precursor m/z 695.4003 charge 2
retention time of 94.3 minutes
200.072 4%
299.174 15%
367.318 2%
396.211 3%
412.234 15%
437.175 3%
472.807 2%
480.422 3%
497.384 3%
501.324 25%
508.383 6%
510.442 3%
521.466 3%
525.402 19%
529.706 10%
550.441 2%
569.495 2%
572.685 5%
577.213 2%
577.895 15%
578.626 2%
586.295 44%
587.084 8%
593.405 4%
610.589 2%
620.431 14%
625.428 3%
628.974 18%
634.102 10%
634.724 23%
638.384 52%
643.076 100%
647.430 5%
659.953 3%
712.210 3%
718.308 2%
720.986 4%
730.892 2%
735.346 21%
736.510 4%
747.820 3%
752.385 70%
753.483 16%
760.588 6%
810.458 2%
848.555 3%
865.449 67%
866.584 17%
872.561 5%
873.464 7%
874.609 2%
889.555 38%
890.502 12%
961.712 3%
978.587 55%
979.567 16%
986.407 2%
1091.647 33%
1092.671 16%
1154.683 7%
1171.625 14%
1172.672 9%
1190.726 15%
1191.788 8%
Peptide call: AQVIILNHPGQIS
Confidence: 0.98
Runners-up: none close
Modified residues: none
Formula: C62H104N18O18
Theoretical neutral mass: 1388.7776 Da
Cleavages seen: 7 of 12
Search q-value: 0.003
Stretches of unproven order: A1-Q2, N7-H8, P9-Q11, I12-S13
Fragment ions: y7+ 752.385, y8+ 865.449, y9+ 978.587, b8+ 889.555, y10+ 1091.647, y7-NH3+ 735.346, y11+ 1190.726, b3+ 299.174, b6-H2O+ 620.431, b11+ 1171.625, y11-H2O+ 1172.672, b11-NH3+ 1154.683

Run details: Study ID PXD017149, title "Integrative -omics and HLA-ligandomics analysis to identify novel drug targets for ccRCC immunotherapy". The specimen is from Homo sapiens. Experimental condition: material: tumor tissue; clinical group: clear cell renal cell carcinoma; extract: HLA class II peptides (Tü39 and L243 immunoprecipitation). Enzyme field: none; sample not digested. Fragmentation was carried out by CID, with LTQ Orbitrap as the instrument.